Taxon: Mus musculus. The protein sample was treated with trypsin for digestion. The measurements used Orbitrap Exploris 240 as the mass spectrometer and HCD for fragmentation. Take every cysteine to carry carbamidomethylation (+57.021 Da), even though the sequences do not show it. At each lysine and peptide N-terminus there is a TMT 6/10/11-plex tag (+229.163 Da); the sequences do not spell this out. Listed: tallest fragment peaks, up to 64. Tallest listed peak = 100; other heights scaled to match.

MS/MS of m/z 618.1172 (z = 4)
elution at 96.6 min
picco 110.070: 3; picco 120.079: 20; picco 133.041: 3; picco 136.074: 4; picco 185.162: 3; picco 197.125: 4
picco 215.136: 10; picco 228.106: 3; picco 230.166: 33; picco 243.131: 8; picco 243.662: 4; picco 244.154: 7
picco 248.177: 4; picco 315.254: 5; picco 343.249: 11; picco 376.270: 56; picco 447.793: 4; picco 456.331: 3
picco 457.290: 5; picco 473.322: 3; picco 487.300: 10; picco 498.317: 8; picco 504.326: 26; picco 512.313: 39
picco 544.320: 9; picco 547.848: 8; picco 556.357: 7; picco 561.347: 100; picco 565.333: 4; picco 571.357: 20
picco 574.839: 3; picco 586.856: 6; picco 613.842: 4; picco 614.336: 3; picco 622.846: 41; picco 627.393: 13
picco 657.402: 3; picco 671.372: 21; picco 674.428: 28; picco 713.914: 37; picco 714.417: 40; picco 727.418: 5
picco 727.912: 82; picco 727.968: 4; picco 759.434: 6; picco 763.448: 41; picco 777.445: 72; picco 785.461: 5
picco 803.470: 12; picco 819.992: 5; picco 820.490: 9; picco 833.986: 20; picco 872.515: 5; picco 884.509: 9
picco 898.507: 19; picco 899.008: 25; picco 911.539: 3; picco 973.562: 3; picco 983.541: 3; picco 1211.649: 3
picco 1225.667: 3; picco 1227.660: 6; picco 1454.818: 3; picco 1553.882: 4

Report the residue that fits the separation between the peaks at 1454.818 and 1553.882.
Taking the difference yields 99.064, in agreement with valine (V), residue mass 99.068.

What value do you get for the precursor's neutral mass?
Take the m/z, subtract 1.00728, multiply what remains by 4, and you get 2468.440 Da.

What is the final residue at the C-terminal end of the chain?
K = lysine.

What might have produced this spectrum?
IIDTSLTRDPLVIELGQK 99%

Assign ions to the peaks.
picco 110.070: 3 ?; picco 120.079: 20 ?; picco 133.041: 3 ?; picco 136.074: 4 ?; picco 185.162: 3 ?; picco 197.125: 4 internal-LT-H2O
picco 215.136: 10 internal-LT; picco 228.106: 3 ?; picco 230.166: 33 whole tag; picco 243.131: 8 internal-IE; picco 243.662: 4 ?; picco 244.154: 7 y2-NH3++
picco 248.177: 4 ?; picco 315.254: 5 a1+; picco 343.249: 11 b1+; picco 376.270: 56 y1+; picco 447.793: 4 ?; picco 456.331: 3 b2+
picco 457.290: 5 ?; picco 473.322: 3 ?; picco 487.300: 10 y2-NH3+; picco 498.317: 8 ?; picco 504.326: 26 y2+; picco 512.313: 39 ?
picco 544.320: 9 y3-NH3+; picco 547.848: 8 ?; picco 556.357: 7 ?; picco 561.347: 100 y3+; picco 565.333: 4 b8++; picco 571.357: 20 b3+
picco 574.839: 3 ?; picco 586.856: 6 ?; picco 613.842: 4 b9-H2O++; picco 614.336: 3 b9-NH3++; picco 622.846: 41 b9++; picco 627.393: 13 ?
picco 657.402: 3 y4-NH3+; picco 671.372: 21 b10++; picco 674.428: 28 y4+; picco 713.914: 37 ?; picco 714.417: 40 ?; picco 727.418: 5 ?
picco 727.912: 82 b11++; picco 727.968: 4 ?; picco 759.434: 6 b5+; picco 763.448: 41 ?; picco 777.445: 72 b12++; picco 785.461: 5 y5-H2O+
picco 803.470: 12 y5+; picco 819.992: 5 ?; picco 820.490: 9 ?; picco 833.986: 20 b13++; picco 872.515: 5 b6+; picco 884.509: 9 ?
picco 898.507: 19 b14++; picco 899.008: 25 b14++ M+1; picco 911.539: 3 ?; picco 973.562: 3 b7+; picco 983.541: 3 ?; picco 1211.649: 3 ?
picco 1225.667: 3 ?; picco 1227.660: 6 b9-NH3+; picco 1454.818: 3 b11+; picco 1553.882: 4 b12+

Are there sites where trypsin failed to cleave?
The chain stayed uncut after R8, which makes 1.